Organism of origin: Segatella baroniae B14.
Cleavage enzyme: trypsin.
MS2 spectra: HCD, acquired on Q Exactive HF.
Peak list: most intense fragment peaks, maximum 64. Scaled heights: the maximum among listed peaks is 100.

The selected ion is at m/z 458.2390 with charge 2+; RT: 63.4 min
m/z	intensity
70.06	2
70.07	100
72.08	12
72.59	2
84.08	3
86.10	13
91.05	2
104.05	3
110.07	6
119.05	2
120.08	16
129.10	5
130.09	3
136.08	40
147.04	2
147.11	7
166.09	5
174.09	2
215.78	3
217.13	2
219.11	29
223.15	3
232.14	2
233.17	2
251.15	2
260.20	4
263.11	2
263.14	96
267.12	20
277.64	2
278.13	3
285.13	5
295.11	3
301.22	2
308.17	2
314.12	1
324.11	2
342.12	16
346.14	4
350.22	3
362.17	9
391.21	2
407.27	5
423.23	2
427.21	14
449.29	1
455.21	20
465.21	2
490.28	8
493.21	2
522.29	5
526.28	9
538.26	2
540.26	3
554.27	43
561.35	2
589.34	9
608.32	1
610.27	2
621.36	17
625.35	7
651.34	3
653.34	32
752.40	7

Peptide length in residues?
7 residues.

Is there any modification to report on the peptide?
Nope.

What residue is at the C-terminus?
Lysine [K].

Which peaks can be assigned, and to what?
136.08 imm(Y), 267.12 a2, 621.36 y5, 120.08 imm(F), 86.10 imm(L/I), 72.08 imm(V), 752.40 y6, 147.11 y1, 407.27 y3, 129.10 y1-H2O, 522.29 y4, 260.20 y2, 346.14 int. MVD, 104.05 imm(M), 84.08 imm(K-NH3), 130.09 y1-NH3, 295.11 b2, 493.21 int. MVDF

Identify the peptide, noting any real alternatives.
1. YMVDFIK (fairly confident)